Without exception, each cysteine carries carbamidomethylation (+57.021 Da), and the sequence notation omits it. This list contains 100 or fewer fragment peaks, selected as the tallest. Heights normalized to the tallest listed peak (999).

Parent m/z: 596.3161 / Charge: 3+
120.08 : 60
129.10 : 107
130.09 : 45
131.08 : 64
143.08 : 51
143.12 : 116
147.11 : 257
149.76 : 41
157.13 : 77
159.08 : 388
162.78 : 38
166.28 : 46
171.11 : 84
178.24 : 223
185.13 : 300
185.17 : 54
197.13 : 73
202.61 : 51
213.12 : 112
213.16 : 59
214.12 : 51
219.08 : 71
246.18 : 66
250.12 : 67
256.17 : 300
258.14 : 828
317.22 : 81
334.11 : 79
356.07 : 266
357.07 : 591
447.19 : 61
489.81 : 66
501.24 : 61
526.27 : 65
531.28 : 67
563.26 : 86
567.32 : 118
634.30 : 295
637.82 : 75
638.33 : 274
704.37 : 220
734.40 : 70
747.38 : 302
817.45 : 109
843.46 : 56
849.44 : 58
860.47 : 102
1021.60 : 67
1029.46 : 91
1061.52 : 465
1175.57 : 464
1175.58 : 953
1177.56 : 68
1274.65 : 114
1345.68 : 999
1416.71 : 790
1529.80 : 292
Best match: TGVLAAVNDELHSYAVK 0.99
Mods: none
Formula: C79H127N21O26
Calculated mass: 1785.9261 Da
Explained intensity: 60%
Cleavages seen: 13 of 16
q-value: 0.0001
Precursor neutral mass: 1785.926 Da
Residues whose order the peaks leave open: T1-G2, D9-E10, S13-Y14
Fragment matches: y1-H2O (129.10), y1-NH3 (130.09), a2 (131.08), internal AA (143.08), internal AV-CO (143.12), y1 (147.11), internal LA-CO (157.13), b2 (159.08), internal AV (171.11), internal LA (185.13), internal VL-CO (185.17), internal VL (213.16), internal VN (214.12), y2 (246.18), internal LAA (256.17), b3 (258.14), y3 (317.22), y5 (567.32), y11 2+ (637.82), y6 (704.37), y7 (817.45), y9 (1061.52), y10 (1175.57), y11 (1274.65), y12 (1345.68), y13 (1416.71), y14 (1529.80)

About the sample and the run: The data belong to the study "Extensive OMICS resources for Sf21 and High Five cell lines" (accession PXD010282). The study covers Spodoptera frugiperda and Trichoplusia ni. Sample details: strain: High Five; material: cells; extract: tryptic peptides, high pH reversed-phase prefractionated; method: MaxQuant Andromeda peak list, HCD FTMS. Digestion was done with trypsin. Note that fragments of known charge are reported as if singly charged.